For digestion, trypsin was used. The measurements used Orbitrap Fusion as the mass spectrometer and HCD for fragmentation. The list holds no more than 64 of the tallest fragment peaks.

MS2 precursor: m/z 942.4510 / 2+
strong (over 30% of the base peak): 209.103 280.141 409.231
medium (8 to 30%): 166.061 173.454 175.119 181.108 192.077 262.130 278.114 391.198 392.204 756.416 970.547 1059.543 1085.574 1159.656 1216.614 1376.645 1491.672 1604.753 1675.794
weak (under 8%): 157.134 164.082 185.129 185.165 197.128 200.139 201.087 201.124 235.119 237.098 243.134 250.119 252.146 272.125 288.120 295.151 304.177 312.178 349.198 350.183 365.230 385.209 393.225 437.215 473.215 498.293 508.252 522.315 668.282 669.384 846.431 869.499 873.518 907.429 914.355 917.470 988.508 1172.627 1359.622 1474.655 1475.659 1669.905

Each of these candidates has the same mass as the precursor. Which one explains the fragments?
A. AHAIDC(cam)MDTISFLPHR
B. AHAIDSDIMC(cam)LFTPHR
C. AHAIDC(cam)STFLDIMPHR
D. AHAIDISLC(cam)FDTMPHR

A = AHAIDC(cam)MDTISFLPHR.

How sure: almost certain
What each peak is: y1 at 175.119, y2 at 312.178, y3 at 409.231, y4 at 522.315, y5 at 669.384, y6 at 756.416, y7 at 869.499, y8 at 970.547, y9 at 1085.574, y10 at 1216.614, y11 at 1376.645, y12 at 1491.672, y13 at 1604.753, y14 at 1675.794, b2 at 209.103, b3 at 280.141, b4 at 393.225, b5 at 508.252, b6 at 668.282, b8 at 914.355, b13 at 1475.659, y2-NH3 at 295.151, y3-NH3 at 392.204, y11-NH3 at 1359.622, y12-NH3 at 1474.655, b3-H2O at 262.130, a2 at 181.108, a3 at 252.146, a4 at 365.230, int. AI-CO at 157.134, int. AI at 185.129, int. IS at 201.124, int. PH at 235.119, int. HAID at 437.215